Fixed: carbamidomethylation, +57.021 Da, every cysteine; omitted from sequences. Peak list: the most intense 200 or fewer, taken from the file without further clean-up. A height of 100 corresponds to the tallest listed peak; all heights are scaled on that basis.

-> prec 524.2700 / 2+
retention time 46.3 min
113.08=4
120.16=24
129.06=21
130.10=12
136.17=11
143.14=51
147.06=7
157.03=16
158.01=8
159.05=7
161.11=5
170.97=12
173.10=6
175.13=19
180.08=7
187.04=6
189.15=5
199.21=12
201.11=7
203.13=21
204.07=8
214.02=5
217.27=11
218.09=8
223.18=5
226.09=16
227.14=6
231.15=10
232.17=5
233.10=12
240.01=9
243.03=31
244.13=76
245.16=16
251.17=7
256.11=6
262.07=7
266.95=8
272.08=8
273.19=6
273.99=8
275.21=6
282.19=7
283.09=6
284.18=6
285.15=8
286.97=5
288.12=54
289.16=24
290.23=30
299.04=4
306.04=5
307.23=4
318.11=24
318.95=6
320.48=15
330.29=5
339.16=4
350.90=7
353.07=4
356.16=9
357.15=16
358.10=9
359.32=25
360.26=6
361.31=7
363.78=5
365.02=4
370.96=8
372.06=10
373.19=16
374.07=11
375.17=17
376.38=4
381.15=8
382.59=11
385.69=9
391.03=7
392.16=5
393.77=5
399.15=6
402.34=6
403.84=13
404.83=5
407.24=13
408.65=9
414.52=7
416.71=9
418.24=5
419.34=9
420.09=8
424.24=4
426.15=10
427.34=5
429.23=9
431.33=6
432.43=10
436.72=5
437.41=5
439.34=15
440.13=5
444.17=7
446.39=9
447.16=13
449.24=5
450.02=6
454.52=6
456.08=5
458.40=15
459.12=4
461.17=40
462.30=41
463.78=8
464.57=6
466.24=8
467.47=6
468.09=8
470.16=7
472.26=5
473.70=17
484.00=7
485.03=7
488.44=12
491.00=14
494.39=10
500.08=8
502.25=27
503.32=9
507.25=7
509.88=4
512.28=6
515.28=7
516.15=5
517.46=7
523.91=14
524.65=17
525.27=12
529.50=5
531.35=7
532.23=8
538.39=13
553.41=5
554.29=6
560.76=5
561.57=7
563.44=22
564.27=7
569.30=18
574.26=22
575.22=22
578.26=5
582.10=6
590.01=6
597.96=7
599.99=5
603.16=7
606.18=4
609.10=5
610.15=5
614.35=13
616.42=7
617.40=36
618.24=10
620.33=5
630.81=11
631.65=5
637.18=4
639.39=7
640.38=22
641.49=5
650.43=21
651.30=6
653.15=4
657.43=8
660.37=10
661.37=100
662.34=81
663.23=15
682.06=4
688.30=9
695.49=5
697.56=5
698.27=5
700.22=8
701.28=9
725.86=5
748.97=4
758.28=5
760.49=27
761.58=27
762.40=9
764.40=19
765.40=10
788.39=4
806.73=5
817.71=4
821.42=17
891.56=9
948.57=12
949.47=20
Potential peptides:
1. VGMVSLGCPK (near certain)
PTMs: only the fixed ones | Theoretical neutral mass: 1046.5253 Da | Mass error: +0.2 ppm | Matched intensity: 19% | Bonds covered: 8 of 9 | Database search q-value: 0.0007 | Stretches of unproven order: G7-C8
Assignments: 129.06 is a2 or y1-H2O, 147.06 is y1, 157.03 is b2, 226.09 is y2-H2O, 244.13 is y2, 288.12 is b3, 444.17 is y4-NH3, 446.39 is y8(2+), 461.17 is y4, 569.30 is b6-H2O, 574.26 is y5, 661.37 is y6, 760.49 is y7, 891.56 is y8, 948.57 is y9

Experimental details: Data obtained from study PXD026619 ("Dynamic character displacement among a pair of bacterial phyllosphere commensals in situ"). The study covers Rhizobium sp. Leaf68 and Sphingomonas sp. Leaf257. The protease here was trypsin. Data were collected with HCD fragmentation on Orbitrap Fusion. Fragment tolerance: 0.5 m/z.